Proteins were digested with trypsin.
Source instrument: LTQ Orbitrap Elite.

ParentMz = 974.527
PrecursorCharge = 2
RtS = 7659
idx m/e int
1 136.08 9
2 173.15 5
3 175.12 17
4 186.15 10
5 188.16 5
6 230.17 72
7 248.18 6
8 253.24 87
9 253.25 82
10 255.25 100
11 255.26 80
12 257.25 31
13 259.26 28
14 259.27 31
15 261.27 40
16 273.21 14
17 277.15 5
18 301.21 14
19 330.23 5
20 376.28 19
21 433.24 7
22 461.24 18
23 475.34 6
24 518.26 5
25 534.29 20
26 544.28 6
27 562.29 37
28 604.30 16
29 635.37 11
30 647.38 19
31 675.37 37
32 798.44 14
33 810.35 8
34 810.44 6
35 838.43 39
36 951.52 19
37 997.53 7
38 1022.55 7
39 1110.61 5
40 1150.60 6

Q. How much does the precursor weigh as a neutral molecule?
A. 1947.039 Da, calculated as (m/z − 1.00728) × 2.

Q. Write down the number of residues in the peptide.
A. The peptide is 12 residues long.

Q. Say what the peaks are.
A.
m/z 376.28: y1+
m/z 475.34: y2+
m/z 635.37: y3+
m/z 798.44: y4+
m/z 997.53: y6+
m/z 1110.61: y7+
m/z 301.21: b1+
m/z 461.24: b2+
m/z 562.29: b3+
m/z 675.37: b4+
m/z 838.43: b5+
m/z 951.52: b6+
m/z 1022.55: b7+
m/z 544.28: b3-H2O+
m/z 273.21: a1+
m/z 433.24: a2+
m/z 534.29: a3+
m/z 647.38: a4+
m/z 810.44: a5+
m/z 136.08: imm. Y
m/z 230.17: whole tag

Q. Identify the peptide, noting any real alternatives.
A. [+229.1629]-AC[+57.0215]TIYLAQYC[+57.0215]VK[+229.1629]
Assignment confidence: near certain

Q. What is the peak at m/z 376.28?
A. m/z 376.28: y1+, the last residue (K), charge 1+.

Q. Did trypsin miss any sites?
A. No missed sites.

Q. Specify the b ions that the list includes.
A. b1, b2, b3, b4, b5, b6 and b7.

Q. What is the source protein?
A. Protein quiver (MGAL_10B041811, A0A8B6E6S8), residues 32 to 43.